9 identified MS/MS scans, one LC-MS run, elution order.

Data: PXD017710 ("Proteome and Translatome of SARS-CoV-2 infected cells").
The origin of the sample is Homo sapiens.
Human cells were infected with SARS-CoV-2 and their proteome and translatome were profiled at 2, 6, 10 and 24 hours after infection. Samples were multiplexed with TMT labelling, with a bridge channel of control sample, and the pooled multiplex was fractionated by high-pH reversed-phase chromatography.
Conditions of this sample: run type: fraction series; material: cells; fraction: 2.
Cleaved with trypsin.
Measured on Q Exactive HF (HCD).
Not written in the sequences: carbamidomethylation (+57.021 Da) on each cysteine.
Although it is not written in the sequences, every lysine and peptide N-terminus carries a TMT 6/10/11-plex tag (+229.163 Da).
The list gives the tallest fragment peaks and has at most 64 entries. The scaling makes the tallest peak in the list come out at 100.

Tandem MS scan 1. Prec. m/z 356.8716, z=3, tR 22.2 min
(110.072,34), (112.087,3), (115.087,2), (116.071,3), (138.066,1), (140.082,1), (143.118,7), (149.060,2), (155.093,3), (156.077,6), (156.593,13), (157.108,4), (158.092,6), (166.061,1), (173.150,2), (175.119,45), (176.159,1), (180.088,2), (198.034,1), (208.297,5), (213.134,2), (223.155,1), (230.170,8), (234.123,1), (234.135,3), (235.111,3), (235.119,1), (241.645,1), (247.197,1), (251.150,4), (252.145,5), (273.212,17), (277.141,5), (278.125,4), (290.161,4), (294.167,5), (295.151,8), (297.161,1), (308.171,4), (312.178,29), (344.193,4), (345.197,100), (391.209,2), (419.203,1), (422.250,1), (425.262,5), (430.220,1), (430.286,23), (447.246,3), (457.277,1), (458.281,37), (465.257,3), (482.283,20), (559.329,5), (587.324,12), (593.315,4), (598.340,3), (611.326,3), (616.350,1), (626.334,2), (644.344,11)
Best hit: DLEGLHR
Match confidence: 0.99
Chemical formula: C43[13C]4H78N13[15N]O14
Calculated monoisotopic mass: 1067.5926 Da
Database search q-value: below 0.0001
From protein: Stromal interaction molecule 1 (STIM1, Q13586)
Location: 247-253
Peak identities: 110.07 Imm-H | 112.09 Imm-R-NH3 | 156.59 y2²⁺ | 157.11 y1-H2O | 158.09 y1-NH3 | 175.12 y1 | 213.13 y3²⁺ | 223.16 int(LH-CO) | 230.17 whole tag | 241.65 y4²⁺ | 251.15 int(LH) | 294.17 y2-H2O | 295.15 y2-NH3 | 297.16 y5-H2O²⁺ | 308.17 int(GLH) | 312.18 y2 | 345.20 b1 | 425.26 y3 | 430.29 a2 | 458.28 b2 | 465.26 y4-NH3 | 482.28 y4 | 559.33 a3 | 587.32 b3 | 593.32 y5-H2O | 611.33 y5 | 616.35 a4 | 626.33 b4-H2O | 644.34 b4

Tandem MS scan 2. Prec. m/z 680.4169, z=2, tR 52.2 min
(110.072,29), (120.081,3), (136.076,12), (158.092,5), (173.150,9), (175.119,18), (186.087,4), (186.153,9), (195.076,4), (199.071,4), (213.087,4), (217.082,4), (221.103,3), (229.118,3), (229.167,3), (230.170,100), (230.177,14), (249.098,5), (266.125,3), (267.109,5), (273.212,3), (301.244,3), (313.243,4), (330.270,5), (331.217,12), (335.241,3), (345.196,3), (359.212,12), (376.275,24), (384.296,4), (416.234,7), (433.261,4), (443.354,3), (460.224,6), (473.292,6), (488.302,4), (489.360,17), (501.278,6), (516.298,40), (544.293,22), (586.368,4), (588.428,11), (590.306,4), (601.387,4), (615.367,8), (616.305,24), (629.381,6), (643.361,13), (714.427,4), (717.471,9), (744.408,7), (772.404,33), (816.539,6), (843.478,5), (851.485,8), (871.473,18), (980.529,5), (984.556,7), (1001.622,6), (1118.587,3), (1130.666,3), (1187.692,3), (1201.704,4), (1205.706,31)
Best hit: EGQVEVLK
Match confidence: 0.99
Chemical formula: C55[13C]8H108N12[15N]2O18
Calculated monoisotopic mass: 1358.8175 Da
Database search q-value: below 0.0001
From protein: Caveolae-associated protein 1 (CAVIN1, Q6NZI2)
Location: 330-337
Peak identities: 230.17 whole tag | 331.22 a1 | 359.21 b1 | 376.28 y1 | 416.23 b2 | 489.36 y2 | 516.30 a3 | 544.29 b3 | 588.43 y3 | 615.37 a4 | 643.36 b4 | 717.47 y4 | 744.41 a5 | 772.40 b5 | 816.54 y5 | 843.48 a6 | 871.47 b6 | 984.56 b7 | 1001.62 y7

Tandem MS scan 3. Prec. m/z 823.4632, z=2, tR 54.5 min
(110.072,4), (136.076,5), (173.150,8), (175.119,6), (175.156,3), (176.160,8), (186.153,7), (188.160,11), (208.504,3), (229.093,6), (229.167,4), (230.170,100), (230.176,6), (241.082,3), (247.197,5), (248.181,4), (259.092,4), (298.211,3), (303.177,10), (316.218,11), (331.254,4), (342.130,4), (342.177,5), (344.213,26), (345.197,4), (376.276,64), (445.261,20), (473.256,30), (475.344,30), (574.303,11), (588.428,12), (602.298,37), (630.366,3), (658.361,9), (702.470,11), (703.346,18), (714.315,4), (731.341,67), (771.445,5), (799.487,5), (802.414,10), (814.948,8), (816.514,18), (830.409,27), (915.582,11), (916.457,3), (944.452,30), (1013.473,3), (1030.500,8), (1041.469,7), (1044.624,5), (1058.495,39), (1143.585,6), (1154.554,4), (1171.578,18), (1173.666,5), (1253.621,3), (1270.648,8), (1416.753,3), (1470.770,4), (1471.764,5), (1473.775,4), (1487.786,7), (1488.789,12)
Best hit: NEEEVNNLVK
Match confidence: 0.99
Chemical formula: C65[13C]8H122N16[15N]2O24
Calculated monoisotopic mass: 1644.9088 Da
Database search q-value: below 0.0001
From protein: Peroxisomal trans-2-enoyl-CoA reductase (PECR, Q9BY49)
Location: 83-92
Peak identities: 229.09 int(NN) | 230.17 whole tag | 241.08 int(EE-H2O) | 259.09 int(EE) | 316.22 a1 | 342.18 int(NNL) | 344.21 b1 | 376.28 y1 | 445.26 a2 | 473.26 b2 | 475.34 y2 | 574.30 a3 | 588.43 y3 | 602.30 b3 | 702.47 y4 | 703.35 a4 | 714.32 b4-NH3 | 731.34 b4 | 799.49 y5-NH3 | 802.41 a5 | 814.95 parent-NH3²⁺ | 816.51 y5 | 830.41 b5 | 915.58 y6 | 916.46 a6 | 944.45 b6 | 1030.50 a7 | 1041.47 b7-NH3 | 1044.62 y7 | 1058.50 b7 | 1143.59 a8 | 1154.55 b8-NH3 | 1171.58 b8 | 1173.67 y8 | 1253.62 b9-NH3 | 1270.65 b9

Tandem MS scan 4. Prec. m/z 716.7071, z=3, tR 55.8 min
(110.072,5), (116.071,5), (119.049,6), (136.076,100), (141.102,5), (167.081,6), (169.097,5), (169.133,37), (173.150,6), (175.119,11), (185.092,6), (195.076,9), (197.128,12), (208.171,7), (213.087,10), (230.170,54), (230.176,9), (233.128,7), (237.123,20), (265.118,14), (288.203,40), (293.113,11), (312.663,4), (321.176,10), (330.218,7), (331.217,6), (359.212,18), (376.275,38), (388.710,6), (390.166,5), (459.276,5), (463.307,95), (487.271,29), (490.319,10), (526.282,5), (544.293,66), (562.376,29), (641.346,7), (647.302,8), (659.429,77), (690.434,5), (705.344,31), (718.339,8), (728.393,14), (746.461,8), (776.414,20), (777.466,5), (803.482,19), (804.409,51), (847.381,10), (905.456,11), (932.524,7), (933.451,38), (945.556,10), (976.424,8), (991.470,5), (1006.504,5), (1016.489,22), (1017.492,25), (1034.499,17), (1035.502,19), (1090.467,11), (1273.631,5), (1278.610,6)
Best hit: EQCAEENIPASSLNK
Match confidence: 0.90
Chemical formula: C84[13C]8H152N22[15N]2O32S
Calculated monoisotopic mass: 2147.0934 Da
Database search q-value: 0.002
From protein: Integrator complex subunit 6 (INTS6, Q9UL03)
Location: 781-795
Peak identities: 230.17 whole tag | 331.22 a1 | 359.21 b1 | 376.28 y1 | 459.28 a2 | 487.27 b2 | 490.32 y2 | 647.30 b3 | 690.43 y4 | 718.34 b4 | 777.47 y5 | 847.38 b5 | 945.56 y7 | 976.42 b6 | 1090.47 b7

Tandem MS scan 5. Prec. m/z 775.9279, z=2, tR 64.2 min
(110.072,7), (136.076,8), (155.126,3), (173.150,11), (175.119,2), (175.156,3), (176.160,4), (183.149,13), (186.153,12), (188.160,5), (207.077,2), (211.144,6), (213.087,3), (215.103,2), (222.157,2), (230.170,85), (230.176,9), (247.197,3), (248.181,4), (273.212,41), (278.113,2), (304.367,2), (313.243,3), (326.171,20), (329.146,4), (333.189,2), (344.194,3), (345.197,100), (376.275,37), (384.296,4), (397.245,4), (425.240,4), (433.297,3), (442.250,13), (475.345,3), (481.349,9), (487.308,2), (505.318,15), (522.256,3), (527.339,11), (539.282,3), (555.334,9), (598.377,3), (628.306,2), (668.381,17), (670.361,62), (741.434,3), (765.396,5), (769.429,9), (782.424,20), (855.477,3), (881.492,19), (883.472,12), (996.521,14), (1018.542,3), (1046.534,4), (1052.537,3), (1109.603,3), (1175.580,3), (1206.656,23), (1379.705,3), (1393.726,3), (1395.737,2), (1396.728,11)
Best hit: DPIDVNYEK
Match confidence: 0.99
Chemical formula: C64[13C]8H113N13[15N]2O22
Calculated monoisotopic mass: 1549.8394 Da
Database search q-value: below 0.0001
From protein: Poly [ADP-ribose] polymerase 1 (PARP1, P09874)
Location: 788-796
Peak identities: 136.08 Imm-Y | 183.15 int(PI-CO) | 211.14 int(PI) | 215.10 int(DV) | 230.17 whole tag | 278.11 int(NY) | 326.17 int(PID) | 329.15 int(DVN) | 345.20 b1 | 376.28 y1 | 425.24 int(PIDV) | 442.25 b2 | 487.31 y2-H2O | 505.32 y2 | 527.34 a3 | 539.28 int(PIDVN) | 555.33 b3 | 668.38 y3 | 670.36 b4 | 741.43 a5 | 765.40 y4-NH3 | 769.43 b5 | 782.42 y4 | 855.48 a6 | 881.49 y5 | 883.47 b6 | 996.52 y6 | 1018.54 a7 | 1046.53 b7 | 1109.60 y7 | 1175.58 b8 | 1206.66 y8

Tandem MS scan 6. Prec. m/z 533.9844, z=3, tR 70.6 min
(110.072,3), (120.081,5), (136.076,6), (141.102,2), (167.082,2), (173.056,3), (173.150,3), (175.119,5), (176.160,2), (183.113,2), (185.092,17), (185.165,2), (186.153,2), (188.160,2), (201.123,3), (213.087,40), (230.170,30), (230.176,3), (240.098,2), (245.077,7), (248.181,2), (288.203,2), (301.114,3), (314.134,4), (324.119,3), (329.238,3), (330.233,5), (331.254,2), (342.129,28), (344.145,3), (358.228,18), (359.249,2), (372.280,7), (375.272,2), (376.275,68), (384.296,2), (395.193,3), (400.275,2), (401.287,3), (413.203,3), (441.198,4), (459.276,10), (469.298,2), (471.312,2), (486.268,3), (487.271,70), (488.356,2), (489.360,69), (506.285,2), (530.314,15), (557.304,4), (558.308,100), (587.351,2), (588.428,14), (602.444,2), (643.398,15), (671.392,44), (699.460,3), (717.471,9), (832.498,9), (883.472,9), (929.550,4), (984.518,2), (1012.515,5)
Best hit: QEAIPDEVIK
Match confidence: 0.99
Chemical formula: C66[13C]8H124N14[15N]2O22
Calculated monoisotopic mass: 1598.9285 Da
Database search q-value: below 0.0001
From protein: Insulin-degrading enzyme (IDE, P14735)
Location: 502-511
Peak identities: 185.09 int(PD-CO) | 213.09 int(PD) | 230.17 whole tag | 245.08 int(DE) | 324.12 int(PDE-H2O) | 330.23 a1 | 342.13 int(PDE) | 344.15 int(DEV) | 358.23 b1 | 359.25 y1-NH3 | 376.28 y1 | 441.20 int(PDEV) | 459.28 a2 | 487.27 b2 | 489.36 y2 | 530.31 a3 | 558.31 b3 | 588.43 y3 | 643.40 a4 | 671.39 b4 | 699.46 y4-H2O | 717.47 y4 | 832.50 y5 | 883.47 b6 | 929.55 y6 | 984.52 a7 | 1012.52 b7

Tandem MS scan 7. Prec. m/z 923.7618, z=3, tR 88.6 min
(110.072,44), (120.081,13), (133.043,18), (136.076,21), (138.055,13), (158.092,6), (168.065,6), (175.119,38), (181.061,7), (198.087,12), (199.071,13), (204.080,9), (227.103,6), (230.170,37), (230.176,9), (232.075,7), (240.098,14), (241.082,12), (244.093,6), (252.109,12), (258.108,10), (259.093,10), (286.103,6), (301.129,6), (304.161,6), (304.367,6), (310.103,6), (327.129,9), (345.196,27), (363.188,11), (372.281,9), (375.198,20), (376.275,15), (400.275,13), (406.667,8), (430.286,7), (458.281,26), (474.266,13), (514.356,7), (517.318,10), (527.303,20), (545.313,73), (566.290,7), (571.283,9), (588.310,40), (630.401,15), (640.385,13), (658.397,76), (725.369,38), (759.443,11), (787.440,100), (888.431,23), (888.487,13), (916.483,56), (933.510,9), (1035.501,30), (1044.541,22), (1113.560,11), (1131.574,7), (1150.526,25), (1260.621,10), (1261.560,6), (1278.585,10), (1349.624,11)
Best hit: DLSIEEQSECAQDFYHNVAER
Match confidence: 0.99
Chemical formula: C114[13C]4H178N31[15N]O43S
Calculated monoisotopic mass: 2768.2551 Da
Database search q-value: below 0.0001
From protein: Rab5 GDP/GTP exchange factor (RABGEF1, Q9UJ41)
Location: 172-192
Peak identities: 110.07 Imm-H | 120.08 Imm-F | 133.04 Imm-C(cam) | 136.08 Imm-Y | 158.09 y1-NH3 | 175.12 y1 | 204.08 int(CA-CO) | 230.17 whole tag | 232.08 int(CA) | 240.10 int(EQ-H2O) | 241.08 int(EE-H2O) | 244.09 int(QD) | 252.11 int(HN) | 258.11 int(EQ) | 259.09 int(EE) | 301.13 int(YH) | 304.16 y2 | 345.20 b1 | 363.19 y6²⁺ | 375.20 y3 | 430.29 a2 | 458.28 b2 | 474.27 y4 | 517.32 a3 | 527.30 b3-H2O | 545.31 b3 | 571.28 y5-NH3 | 588.31 y5 | 630.40 a4 | 640.39 b4-H2O | 658.40 b4 | 725.37 y6 | 759.44 a5 | 787.44 b5 | 888.43 y7 | 888.49 a6 | 916.48 b6 | 1035.50 y8 | 1044.54 b7 | 1113.56 b8-H2O | 1131.57 b8 | 1150.53 y9 | 1260.62 b9 | 1261.56 y10-NH3 | 1278.59 y10 | 1349.62 y11

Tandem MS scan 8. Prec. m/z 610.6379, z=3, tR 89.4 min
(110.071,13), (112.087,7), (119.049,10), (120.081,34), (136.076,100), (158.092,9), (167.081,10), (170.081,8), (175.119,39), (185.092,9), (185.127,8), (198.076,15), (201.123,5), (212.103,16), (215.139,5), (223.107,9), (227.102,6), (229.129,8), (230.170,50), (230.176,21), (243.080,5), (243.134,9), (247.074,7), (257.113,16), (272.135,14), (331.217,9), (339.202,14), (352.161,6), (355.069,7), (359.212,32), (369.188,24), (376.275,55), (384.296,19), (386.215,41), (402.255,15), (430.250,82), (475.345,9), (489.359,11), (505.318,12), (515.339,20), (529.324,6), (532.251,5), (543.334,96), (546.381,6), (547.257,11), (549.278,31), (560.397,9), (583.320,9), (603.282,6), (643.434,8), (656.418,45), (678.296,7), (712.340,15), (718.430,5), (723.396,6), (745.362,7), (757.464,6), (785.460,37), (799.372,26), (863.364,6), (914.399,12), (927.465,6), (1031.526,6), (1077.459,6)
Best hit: EAILEMDSYYPNR
Match confidence: 0.99
Chemical formula: C78[13C]4H125N18[15N]O26S
Calculated monoisotopic mass: 1828.8868 Da
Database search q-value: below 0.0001
From protein: Pleckstrin homology domain-containing family G member 3 (PLEKHG3, A1L390)
Location: 407-419
Peak identities: 112.09 Imm-R-NH3 | 136.08 Imm-Y | 158.09 y1-NH3 | 175.12 y1 | 185.13 int(AI) | 212.10 int(PN) | 215.14 int(LE-CO) | 230.17 whole tag | 243.13 int(LE) | 247.07 int(MD) | 272.14 y2-NH3 | 331.22 a1 | 359.21 b1 | 369.19 y3-NH3 | 386.22 y3 | 402.26 a2 | 430.25 b2 | 515.34 a3 | 532.25 y4-NH3 | 543.33 b3 | 549.28 y4 | 656.42 b4 | 712.34 y5 | 757.46 a5 | 785.46 b5 | 799.37 y6 | 914.40 y7 | 1031.53 b7

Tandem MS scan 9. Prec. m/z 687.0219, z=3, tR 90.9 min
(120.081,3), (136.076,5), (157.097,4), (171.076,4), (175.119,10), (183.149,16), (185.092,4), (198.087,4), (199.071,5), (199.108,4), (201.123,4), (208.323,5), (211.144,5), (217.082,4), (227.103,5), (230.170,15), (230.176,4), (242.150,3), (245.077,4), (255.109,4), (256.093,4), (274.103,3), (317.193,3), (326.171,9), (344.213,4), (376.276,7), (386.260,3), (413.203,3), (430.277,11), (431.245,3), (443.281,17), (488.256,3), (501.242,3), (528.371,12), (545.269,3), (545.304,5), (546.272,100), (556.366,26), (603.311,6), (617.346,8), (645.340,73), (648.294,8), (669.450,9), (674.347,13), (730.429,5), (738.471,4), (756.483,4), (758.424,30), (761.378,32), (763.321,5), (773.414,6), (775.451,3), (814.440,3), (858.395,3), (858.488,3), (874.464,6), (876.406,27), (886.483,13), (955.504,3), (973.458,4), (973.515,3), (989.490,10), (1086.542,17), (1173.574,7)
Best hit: NSDVLQSPLDSAARDEL
Match confidence: 0.99
Chemical formula: C83[13C]4H144N23[15N]O33
Calculated monoisotopic mass: 2058.0432 Da
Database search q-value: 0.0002
From protein: Procollagen galactosyltransferase 1 (COLGALT1, Q8NBJ5)
Location: 606-622
Peak identities: 157.10 int(SP-CO) | 183.15 int(PL-CO) | 185.09 int(SP) | 211.14 int(PL) | 217.08 int(DE-CO) | 230.17 whole tag | 242.15 int(LQ) | 245.08 int(DE) | 256.09 int(DSA-H2O) | 274.10 int(DSA) | 326.17 int(PLD) | 344.21 b1 | 413.20 int(SPLD) | 431.25 b2 | 546.27 b3 | 603.31 y5 | 617.35 a4 | 645.34 b4 | 674.35 y6 | 730.43 a5 | 758.42 b5 | 761.38 y7 | 858.40 y8-H2O | 858.49 a6 | 876.41 y8 | 886.48 b6 | 955.50 b7-H2O | 973.52 b7 | 989.49 y9 | 1086.54 y10 | 1173.57 y11
Probably co-isolated: GVGIISEGNETVEDIAAR, 3+, precursor 687.04. Ions: 175.12 y1 | 317.19 y3 | 386.26 b2 | 430.28 y4 | 443.28 b3 | 545.30 y5 | 556.37 b4 | 669.45 b5 | 756.48 b6 | 773.41 y7 | 874.46 y8